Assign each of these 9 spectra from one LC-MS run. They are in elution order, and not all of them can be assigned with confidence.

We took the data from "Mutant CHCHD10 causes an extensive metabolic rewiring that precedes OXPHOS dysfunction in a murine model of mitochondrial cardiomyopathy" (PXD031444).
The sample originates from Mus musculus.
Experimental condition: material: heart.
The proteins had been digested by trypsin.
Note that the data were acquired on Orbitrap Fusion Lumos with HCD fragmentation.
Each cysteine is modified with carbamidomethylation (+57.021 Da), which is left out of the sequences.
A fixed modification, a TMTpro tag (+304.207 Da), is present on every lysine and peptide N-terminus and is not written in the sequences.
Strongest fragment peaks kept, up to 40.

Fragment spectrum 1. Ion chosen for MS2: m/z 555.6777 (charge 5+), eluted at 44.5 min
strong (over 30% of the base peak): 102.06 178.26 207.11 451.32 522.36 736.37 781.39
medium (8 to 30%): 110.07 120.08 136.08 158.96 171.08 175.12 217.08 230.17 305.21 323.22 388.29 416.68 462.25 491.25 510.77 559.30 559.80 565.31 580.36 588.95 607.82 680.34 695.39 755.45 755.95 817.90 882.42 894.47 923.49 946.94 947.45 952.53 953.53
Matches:
  HDCDLLREQYEEETEAK as its M+1 isotope 0.99
Ions assigned:
imm E 102.06
imm H 110.07
imm Y 136.08
cleaved tag 305.21
b4++ 416.68
y1 451.32
b9+++ 491.25
y2 522.36
b7++ 607.82
b9++ 736.37
b10++ 817.90
b11++ 882.42
b12++ 946.94
b12++ M+1 947.45

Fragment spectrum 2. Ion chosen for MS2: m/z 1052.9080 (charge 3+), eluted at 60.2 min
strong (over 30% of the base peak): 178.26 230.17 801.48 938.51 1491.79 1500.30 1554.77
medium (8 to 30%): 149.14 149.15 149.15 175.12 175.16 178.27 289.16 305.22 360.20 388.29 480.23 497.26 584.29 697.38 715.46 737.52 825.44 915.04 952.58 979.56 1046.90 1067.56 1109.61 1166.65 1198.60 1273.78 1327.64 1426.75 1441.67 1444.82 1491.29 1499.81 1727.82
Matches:
  KKMEGDLNEMEIQLSHANR as its M+1 isotope 0.99
Ions assigned:
y1 175.12
y2 289.16
cleaved tag 305.22
y3 360.20
y4-NH3 480.23
y4 497.26
y5 584.29
y6 697.38
b4++ 715.46
b1 737.52
b6++ 801.48
y7 825.44
b8++ 915.04
y8 938.51
b9++ 979.56
prec-NH3+++ 1046.90
y9 1067.56
b11++ 1109.61
y10 1198.60
y11 1327.64
y12 1441.67
b18++ 1491.29
b18++ M+1 1491.79
y13 1554.77

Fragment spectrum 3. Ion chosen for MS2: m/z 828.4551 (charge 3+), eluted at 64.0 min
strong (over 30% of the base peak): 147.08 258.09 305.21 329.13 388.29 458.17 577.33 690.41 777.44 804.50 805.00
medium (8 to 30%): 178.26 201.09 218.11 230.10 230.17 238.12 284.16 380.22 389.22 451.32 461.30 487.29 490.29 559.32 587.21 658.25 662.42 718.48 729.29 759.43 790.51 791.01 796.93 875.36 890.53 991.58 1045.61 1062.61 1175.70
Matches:
  GQSISITAIKPCAEEAAQ as its M+1 isotope 0.99
Ions assigned:
y1 147.08
y2-NH3 201.09
y2 218.11
int. PC-CO 230.10
int. PC 258.09
cleaved tag 305.21
int. PCA 329.13
int. PCAE 458.17
b2 490.29
b3-H2O 559.32
b3 577.33
int. PCAEE 587.21
int. PCAEEA 658.25
a4 662.42
b4 690.41
int. TAIK 718.48
b5-H2O 759.43
b5 777.44
b10++ 804.50
b10++ M+1 805.00
y8 875.36
b6 890.53
b7 991.58
b8 1062.61
b9 1175.70

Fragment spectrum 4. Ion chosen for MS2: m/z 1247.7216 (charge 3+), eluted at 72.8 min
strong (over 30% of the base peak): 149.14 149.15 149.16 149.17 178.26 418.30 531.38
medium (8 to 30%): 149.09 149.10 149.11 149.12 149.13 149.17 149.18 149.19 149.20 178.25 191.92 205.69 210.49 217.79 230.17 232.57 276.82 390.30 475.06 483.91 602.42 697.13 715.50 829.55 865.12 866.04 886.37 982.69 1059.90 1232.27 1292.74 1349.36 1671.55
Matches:
  IIAINVNDPEAEKFHDIDDVKK as its M+1 isotope 0.90
Ions assigned:
a1 390.30
b1 418.30
b2 531.38
b3 602.42
b4 715.50
b5 829.55
y3 982.69

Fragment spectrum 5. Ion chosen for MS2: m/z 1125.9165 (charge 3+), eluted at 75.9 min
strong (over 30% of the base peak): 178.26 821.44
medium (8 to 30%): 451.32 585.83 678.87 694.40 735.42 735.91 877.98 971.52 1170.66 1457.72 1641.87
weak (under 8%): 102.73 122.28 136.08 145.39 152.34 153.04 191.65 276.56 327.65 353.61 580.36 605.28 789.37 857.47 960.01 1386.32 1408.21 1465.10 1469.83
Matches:
  QRPGQGLEWIGDIYPGSGSTNYNEK as its M+1 isotope 0.90
Ions assigned:
imm Y 136.08
y1 451.32
y2 580.36
b8++ 585.83
b9++ 678.87
y3 694.40
b10++ 735.42
b12++ 821.44
y4 857.47
b13++ 877.98
y5 971.52
b8 1170.66
y11 1457.72
b10 1469.83
b12 1641.87

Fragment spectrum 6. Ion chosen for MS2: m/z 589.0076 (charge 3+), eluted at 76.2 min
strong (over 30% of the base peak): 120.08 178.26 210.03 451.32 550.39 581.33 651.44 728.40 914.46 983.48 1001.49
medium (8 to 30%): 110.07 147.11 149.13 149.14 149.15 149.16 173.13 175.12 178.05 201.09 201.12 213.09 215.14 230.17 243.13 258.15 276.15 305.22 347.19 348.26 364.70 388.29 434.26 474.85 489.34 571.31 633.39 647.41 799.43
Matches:
  EFFAN(+0.98)SITVK 0.90
Ions assigned:
imm F 120.08
int. SI-CO 173.13
int. SI 201.12
int. IT 215.14
cleaved tag 305.22
b1 434.26
y1 451.32
y2 550.39
b2 581.33
y3 651.44
b3 728.40
b4 799.43
b5 914.46
b6-H2O 983.48
b6 1001.49

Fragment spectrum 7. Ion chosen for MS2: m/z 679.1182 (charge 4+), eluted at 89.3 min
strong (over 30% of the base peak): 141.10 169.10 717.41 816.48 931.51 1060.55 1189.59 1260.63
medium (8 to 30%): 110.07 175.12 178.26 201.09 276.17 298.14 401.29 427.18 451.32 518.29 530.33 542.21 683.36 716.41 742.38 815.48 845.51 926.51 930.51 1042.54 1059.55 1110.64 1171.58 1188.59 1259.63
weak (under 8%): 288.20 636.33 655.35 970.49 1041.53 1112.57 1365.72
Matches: not identified

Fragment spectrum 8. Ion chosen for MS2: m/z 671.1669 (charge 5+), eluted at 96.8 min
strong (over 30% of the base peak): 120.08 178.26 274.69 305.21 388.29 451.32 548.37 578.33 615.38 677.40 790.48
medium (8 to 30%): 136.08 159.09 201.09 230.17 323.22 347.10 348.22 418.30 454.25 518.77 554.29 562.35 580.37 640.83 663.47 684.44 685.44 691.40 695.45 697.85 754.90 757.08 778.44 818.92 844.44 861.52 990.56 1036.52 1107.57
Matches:
  LCVIAECGELKEGDDWGIFPK as its M+3 isotope 0.90
Ions assigned:
imm F 120.08
imm W 159.09
int. AE 201.09
y2++ 274.69
cleaved tag 305.21
int. ECG 347.10
y3++ 348.22
b1 418.30
y1 451.32
y2 548.37
int. KE 562.35
b2 578.33
b3 677.40
y3 695.45
b4 790.48
b5 861.52
b6 990.56

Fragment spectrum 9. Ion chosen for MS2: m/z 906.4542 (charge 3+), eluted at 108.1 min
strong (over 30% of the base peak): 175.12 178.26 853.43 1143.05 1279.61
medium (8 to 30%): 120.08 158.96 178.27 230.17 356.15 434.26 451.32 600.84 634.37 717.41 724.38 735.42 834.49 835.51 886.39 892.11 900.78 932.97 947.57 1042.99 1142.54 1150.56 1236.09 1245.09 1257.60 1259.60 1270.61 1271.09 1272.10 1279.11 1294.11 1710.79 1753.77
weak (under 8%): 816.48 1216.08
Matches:
  ETVTVLPGASFFSSDESFAMIR with a sodium ion in place of a proton (+21.982 Da); the site is not settled 0.40
Ions assigned:
imm F 120.08
y1 175.12
b1 434.26
b3 634.37
b4-H2O 717.41
y6 724.38
b4 735.42
b5-H2O 816.48
b5 834.49
y7 853.43
prec-NH3+++ 900.78
b6 947.57